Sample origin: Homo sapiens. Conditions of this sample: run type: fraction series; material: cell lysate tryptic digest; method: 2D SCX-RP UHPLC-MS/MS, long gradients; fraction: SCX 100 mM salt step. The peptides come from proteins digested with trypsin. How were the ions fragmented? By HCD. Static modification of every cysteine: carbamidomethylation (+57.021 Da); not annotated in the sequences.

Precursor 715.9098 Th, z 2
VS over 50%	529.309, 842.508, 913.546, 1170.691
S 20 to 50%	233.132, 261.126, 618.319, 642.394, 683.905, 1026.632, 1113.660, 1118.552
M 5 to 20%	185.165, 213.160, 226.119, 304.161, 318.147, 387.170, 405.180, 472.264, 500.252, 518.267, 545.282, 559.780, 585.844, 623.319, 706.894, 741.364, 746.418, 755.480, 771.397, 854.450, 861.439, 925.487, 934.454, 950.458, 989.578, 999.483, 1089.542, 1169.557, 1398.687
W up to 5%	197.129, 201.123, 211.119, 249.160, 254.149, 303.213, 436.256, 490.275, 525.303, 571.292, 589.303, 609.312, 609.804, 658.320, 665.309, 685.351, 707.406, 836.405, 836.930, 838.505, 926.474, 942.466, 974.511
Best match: M(+15.99)LGSLASIIPERK
Confidence: 0.99
Could also be: -
Share of listed intensity explained: 67%
Protein match: Integrator complex subunit 7 (INTS7, Q9NVH2)
Order not shown by the fragments: M1-L2, P10-E11, R12-K13
Annotated peaks:
m/z 303.213: y2
m/z 529.309: y4
m/z 642.394: y5
m/z 755.480: y6
m/z 842.508: y7
m/z 913.546: y8
m/z 1026.632: y9
m/z 1113.660: y10
m/z 1170.691: y11
m/z 585.844: y11^2
m/z 261.126: b2
m/z 318.147: b3
m/z 405.180: b4
m/z 518.267: b5
m/z 589.303: b6
m/z 197.129: b2-64
m/z 254.149: b3-64
m/z 387.170: b4-18
m/z 500.252: b5-18
m/z 525.303: b6-64
m/z 571.292: b6-18
m/z 658.320: b7-18
m/z 771.397: b8-18
m/z 838.505: b9-64
m/z 233.132: a2
m/z 683.905: parent-64^2
m/z 706.894: parent-18^2
m/z 201.123: int. SL